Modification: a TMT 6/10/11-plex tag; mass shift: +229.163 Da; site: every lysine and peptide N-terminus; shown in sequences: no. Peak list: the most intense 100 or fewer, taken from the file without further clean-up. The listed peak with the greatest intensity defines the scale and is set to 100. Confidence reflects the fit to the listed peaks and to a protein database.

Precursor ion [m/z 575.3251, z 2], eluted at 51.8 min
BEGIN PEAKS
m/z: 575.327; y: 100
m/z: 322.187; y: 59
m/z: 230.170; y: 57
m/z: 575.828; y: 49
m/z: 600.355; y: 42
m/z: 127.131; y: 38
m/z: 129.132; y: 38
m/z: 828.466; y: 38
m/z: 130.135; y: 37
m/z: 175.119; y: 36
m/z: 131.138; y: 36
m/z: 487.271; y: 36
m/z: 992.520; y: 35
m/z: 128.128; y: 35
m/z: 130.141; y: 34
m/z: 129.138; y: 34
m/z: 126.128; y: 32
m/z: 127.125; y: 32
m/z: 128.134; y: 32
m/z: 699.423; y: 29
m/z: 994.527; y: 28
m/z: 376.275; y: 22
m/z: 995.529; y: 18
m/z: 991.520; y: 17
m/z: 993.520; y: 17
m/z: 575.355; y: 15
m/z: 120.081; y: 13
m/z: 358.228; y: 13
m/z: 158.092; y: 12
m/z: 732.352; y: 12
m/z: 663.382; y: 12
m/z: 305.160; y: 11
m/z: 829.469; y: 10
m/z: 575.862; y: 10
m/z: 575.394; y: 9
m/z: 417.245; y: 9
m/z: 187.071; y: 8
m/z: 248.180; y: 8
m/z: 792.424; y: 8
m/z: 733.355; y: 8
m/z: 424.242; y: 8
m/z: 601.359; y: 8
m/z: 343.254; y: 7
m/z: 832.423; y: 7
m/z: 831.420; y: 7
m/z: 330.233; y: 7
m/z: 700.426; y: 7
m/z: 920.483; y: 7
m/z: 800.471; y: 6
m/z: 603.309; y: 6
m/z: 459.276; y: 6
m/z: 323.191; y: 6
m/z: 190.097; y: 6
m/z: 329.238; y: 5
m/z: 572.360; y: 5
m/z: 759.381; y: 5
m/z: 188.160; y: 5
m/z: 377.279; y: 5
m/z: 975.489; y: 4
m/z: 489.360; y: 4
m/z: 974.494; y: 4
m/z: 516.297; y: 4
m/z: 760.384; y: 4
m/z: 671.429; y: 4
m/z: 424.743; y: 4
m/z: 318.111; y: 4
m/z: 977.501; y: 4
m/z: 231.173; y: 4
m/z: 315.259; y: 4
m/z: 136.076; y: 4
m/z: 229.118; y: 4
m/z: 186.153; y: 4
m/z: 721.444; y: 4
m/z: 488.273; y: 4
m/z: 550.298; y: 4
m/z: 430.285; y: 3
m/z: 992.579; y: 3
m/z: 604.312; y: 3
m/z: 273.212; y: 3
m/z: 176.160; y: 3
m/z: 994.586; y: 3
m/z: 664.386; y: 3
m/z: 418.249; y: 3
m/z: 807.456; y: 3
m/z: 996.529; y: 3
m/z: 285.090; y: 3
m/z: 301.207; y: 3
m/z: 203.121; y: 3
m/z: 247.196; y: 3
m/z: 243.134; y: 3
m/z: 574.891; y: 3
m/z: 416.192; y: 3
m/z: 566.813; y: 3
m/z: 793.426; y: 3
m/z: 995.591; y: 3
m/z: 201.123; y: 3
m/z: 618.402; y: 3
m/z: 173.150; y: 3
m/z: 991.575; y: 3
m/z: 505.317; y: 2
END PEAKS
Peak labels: y1 175.119, y2 322.187, y4 550.298, y5 663.382, y6 792.424, b1 358.228, b2 487.271, b3 600.355, b4 699.423, b5 828.466, y1-17 158.092, y2-17 305.160, a1 330.233, a2 459.276, a3 572.360, a4 671.429, a5 800.471, parent-17^2+ 566.813, parent^2+ 575.327, internal VE-28 201.123, internal VE 229.118, internal EL 243.134, imm F 120.081, tag ion 230.170, tag reporter 126.128, tag reporter 127.125, tag reporter 127.131, tag reporter 128.128, tag reporter 128.134, tag reporter 129.132, tag reporter 129.138, tag reporter 130.135, tag reporter 130.141, tag reporter 131.138, tag ion isotope 231.173, y2 isotope 323.191, b2 isotope 488.273, parent^2+ isotope 575.828, b3 isotope 601.359, y5 isotope 664.386, b4 isotope 700.426, y6 isotope 793.426, b5 isotope 829.469
Candidate sequences:
* QELVEFR, probability 99%
Modified residues: only the fixed ones
Elemental formula: C49[13C]4H85N12[15N]O15
Backbone bonds with an ion: 6 of 6
Protein: Ankyrin repeat and LEM domain-containing protein 2 homolog (Ankle2, Q8MQX9)
Organism: Drosophila melanogaster
Measured neutral mass: 1148.636 Da

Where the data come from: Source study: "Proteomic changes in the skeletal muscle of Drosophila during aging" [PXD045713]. The sample was taken from Drosophila melanogaster. Recorded for this sample: run type: fraction series; strain: w1118; material: thorax (skeletal muscle), male; mixed conditions: age 1 week and 8 weeks; fraction: 12. Enzyme used for proteolysis: trypsin. Fragmentation was carried out by HCD, with Orbitrap Fusion as the instrument.